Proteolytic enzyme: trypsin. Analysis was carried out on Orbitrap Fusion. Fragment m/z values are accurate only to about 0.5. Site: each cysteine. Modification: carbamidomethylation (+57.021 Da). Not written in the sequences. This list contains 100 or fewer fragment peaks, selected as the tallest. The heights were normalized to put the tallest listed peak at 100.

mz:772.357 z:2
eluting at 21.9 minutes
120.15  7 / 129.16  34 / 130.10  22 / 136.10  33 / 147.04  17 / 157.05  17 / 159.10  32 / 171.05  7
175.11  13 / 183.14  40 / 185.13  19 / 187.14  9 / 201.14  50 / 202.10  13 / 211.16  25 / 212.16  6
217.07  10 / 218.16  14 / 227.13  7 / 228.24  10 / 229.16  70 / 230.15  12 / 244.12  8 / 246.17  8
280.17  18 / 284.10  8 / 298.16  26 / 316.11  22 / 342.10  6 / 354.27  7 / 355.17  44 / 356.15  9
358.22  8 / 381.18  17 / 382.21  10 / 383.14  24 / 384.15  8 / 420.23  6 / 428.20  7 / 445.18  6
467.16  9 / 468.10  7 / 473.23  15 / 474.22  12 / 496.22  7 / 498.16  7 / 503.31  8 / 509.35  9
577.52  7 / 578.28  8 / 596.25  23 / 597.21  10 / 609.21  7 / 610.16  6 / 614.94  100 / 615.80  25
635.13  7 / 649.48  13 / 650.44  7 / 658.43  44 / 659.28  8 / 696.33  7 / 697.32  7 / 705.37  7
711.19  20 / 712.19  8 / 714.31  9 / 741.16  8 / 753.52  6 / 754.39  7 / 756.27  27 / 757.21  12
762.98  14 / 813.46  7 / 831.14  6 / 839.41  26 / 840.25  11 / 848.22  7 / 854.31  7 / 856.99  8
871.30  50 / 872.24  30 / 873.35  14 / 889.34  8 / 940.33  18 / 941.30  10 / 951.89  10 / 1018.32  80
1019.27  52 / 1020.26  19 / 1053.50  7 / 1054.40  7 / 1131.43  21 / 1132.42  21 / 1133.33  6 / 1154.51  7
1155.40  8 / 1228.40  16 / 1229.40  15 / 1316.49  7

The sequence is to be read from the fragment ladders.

In neutral form, the 2+ precursor at m/z 772.357 has a mass of 1542.699 Da.

In the y series, reading runs from the C-terminus and begins at water plus a proton (19.018):
y1 147.04: +128.02 = K/Q
y2 218.16: +71.12 = A
y3 381.18: +163.02 = Y
y4 509.35: +128.17 = K/Q
y5 596.25: +86.90 = S
y6 756.27: +160.02 = C(+57.02)
y7 871.30: +115.03 = D
y8 1018.32: +147.02 = F
y9 1131.43: +113.11 = L/I
y10 1228.40: +96.97 = P
Step from the final y ion to the whole peptide (MH+): 315.31 = tentatively E + W, order unknown

b series, read from the N-terminus, beginning at a proton (1.007):
b2 229.16: +228.15 = tentatively D + L/I, or E + V, or M + P, or N + N, order unknown
b3 316.11: +86.95 = S

The steps fix <228.15>SPLFDCS(K/Q)YA(K/Q), where a mass stands for residues that they leave open. L stands for leucine or isoleucine, which have the same mass.

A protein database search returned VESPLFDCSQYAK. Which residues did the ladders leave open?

228.15 Da is VE, whose residues add up to 228.111.
The peptide's calculated mass is 1542.702 Da.

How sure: near certain
Peaks accounted for: 120.15: Imm-F | 129.16: y1-H2O | 136.10: Imm-Y | 147.04: y1 | 201.14: a2 | 218.16: y2 | 229.16: b2 | 298.16: b3-H2O | 316.11: b3 | 381.18: y3 | 498.16: a5 | 509.35: y4 | 578.28: y5-H2O | 596.25: y5 | 597.21: y5 M+1 | 614.94: y10²⁺ | 658.43: y11²⁺ | 756.27: y6 | 757.21: y6 M+1 | 854.31: y7-NH3 | 871.30: y7 | 872.24: y7 M+1 | 1018.32: y8 | 1019.27: y8 M+1 | 1131.43: y9 | 1228.40: y10 | 1229.40: y10 M+1